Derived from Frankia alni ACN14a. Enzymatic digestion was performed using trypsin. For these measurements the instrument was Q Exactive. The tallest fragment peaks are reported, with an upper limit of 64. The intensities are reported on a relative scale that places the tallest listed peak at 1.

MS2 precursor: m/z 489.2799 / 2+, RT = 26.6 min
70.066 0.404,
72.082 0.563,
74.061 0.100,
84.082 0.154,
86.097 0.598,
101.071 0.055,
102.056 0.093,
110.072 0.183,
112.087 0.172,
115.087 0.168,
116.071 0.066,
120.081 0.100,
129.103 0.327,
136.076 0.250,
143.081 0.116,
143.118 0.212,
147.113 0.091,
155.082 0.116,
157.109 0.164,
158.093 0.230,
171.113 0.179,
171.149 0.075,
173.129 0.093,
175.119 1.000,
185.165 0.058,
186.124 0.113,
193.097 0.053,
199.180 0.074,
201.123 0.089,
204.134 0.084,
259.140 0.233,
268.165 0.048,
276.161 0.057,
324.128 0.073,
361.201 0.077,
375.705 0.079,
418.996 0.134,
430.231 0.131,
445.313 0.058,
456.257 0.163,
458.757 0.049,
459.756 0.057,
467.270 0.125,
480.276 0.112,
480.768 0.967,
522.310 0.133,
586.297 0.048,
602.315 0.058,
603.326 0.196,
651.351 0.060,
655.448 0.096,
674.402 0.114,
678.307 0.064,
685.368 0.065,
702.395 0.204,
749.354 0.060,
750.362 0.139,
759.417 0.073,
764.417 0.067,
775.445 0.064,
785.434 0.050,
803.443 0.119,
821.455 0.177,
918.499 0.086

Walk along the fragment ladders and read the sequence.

The precursor ion at m/z 489.2799 carries charge 2+, so its neutral mass is 976.545 Da.

y-ion series, C-terminus onward, starting at 19.018 (water plus a proton):
y1 175.119: +156.101 = R
y? 522.310: +347.191 = an unresolved gap
y? 651.351: +129.041 = E
y? 821.455: +170.104 = possibly A + V, or G + L/I
Mass difference, last y ion to MH+: 156.10 = R

b ions in order from the N-terminus, measured from a proton (1.007):
b? 456.257: +455.250 = an unresolved gap
b? 603.326: +147.069 = F
b? 702.395: +99.069 = V
b? 803.443: +101.048 = T
MH+ less water exceeds the last b ion by 156.10, corresponding to R

What the steps support is R<gap 170.104>EFVTR; they leave the rest open.

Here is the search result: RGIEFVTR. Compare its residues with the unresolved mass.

170.104: GI, 170.106 by calculation
Whole peptide: calculated 976.545 Da, measured 976.545.

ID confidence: firm, 99%
Labelled peaks: 72.082 immonium V; 74.061 immonium T; 86.097 immonium L/I; 102.056 immonium E; 112.087 immonium R-NH3; 120.081 immonium F; 143.118 GI-CO internal; 157.109 y1-H2O+; 158.093 y1-NH3+; 171.113 GI internal; 173.129 VT-CO internal; 175.119 y1+; 201.123 VT internal; 259.140 y2-NH3+; 456.257 b4+; 480.276 prec-H2O++; 480.768 prec-NH3++; 522.310 y4+; 586.297 b5-NH3+; 603.326 b5+; 651.351 y5+; 674.402 a6+; 685.368 b6-NH3+; 702.395 b6+; 775.445 a7+; 785.434 b7-H2O+; 803.443 b7+; 821.455 y7+